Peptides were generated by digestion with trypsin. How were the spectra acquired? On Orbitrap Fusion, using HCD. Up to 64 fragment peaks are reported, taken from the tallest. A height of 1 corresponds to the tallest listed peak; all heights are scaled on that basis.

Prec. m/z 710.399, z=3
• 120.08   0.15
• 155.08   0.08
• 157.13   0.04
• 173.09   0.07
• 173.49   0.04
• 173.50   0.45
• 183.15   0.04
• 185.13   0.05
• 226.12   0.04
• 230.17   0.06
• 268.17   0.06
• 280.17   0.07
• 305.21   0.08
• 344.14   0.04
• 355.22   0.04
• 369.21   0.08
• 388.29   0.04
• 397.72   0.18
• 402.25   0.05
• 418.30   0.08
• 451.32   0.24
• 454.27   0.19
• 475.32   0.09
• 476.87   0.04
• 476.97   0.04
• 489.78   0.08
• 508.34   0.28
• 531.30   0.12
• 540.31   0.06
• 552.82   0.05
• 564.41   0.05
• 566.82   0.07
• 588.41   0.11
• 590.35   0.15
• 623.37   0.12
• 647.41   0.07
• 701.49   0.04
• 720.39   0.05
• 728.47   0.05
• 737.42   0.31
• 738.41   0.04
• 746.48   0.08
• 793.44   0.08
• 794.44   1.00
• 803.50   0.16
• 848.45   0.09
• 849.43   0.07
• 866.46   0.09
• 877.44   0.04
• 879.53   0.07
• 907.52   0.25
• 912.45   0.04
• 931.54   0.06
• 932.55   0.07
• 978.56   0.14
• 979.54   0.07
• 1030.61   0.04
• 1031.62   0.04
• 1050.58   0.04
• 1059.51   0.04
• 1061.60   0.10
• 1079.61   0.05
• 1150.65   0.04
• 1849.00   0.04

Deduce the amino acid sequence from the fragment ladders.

From precursor m/z 710.399 and charge 3+, the neutral mass comes to 2128.175 Da.

y ladder as read from the C-terminus, with water plus a proton (19.018) as the base:
y1 451.32: +432.30 = K(+304.21)
y2 508.34: +57.02 = G
y3 623.37: +115.03 = D
y5 866.46: +243.09 = a gap (could be D + Q, or E + N, or G + W, in either order)
y6 979.54: +113.08 = L/I
y7 1050.58: +71.04 = A
Gap between the last y ion and the whole peptide (MH+): 1078.60 = a gap that this step does not resolve

From the N-terminus, the b series, with one proton (1.007) as its origin:
b1 418.30: +417.29 = L/I with the terminal +304.21
b2 475.32: +57.02 = G
b3 590.35: +115.03 = D
b4 737.42: +147.07 = F
b5 794.44: +57.02 = G
b6 907.52: +113.08 = L/I
b7 978.56: +71.04 = A
b8 1079.61: +101.05 = T
b9 1150.65: +71.04 = A

These steps get as far as [TMTpro]-LGDFGLATAL[243.09]DGK[TMTpro], leaving the gaps open. Read L as L or I.

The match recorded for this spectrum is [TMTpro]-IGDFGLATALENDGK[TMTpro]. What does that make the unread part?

EN weighs 243.086, for the gap of 243.09.
The peptide's calculated mass is 2128.166 Da.

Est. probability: 0.99
Fragment ions: 451.32 (y1), 508.34 (y2), 623.37 (y3), 369.21 (y4²⁺), 866.46 (y5), 979.54 (y6), 1050.58 (y7), 418.30 (b1), 475.32 (b2), 590.35 (b3), 737.42 (b4), 794.44 (b5), 907.52 (b6), 978.56 (b7), 1079.61 (b8), 1150.65 (b9), 720.39 (y4-NH3), 848.45 (y5-H2O), 849.43 (y5-NH3), 1061.60 (b8-H2O), 879.53 (a6), 155.08 (int(AT-H2O)), 157.13 (int(LA-CO)), 173.09 (int(AT)), 185.13 (int(LA)), 120.08 (immonium F), 305.21 (tag ion)